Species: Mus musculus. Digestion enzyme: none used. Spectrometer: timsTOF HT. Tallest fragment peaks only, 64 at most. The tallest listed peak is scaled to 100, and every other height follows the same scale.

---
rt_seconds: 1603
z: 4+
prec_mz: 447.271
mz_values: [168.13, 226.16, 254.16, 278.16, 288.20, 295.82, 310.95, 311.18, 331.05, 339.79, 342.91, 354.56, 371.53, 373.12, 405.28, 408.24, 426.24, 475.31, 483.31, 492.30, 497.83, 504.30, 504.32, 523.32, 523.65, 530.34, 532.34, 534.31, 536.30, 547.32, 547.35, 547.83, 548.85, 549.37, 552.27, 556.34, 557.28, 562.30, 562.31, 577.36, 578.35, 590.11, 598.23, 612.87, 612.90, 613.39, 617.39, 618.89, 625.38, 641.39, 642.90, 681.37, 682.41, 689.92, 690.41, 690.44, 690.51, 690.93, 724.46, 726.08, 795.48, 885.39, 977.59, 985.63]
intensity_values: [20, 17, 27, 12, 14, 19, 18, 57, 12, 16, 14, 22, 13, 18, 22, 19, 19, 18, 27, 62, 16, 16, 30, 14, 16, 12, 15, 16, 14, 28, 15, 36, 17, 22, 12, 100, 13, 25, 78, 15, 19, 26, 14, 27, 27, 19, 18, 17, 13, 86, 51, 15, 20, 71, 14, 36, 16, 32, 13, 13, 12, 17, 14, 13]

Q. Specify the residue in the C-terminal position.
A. The residue is glutamine (Q).

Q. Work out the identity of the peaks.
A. 492.30 y(8) 2+, 556.34 y(9) 2+, 612.87 y(10) 2+, 641.39 y(11) 2+, 689.92 y(12) 2+, 254.16 b(2), 311.18 b(3), 408.24 b(4), 562.31 b(6), 547.32 b(15) 3+, 547.83 y(9)-NH3 2+, 534.31 a(6)

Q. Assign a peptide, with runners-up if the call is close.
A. RPGPPGLQGRLQRLLQ
Confidence in the match: 99%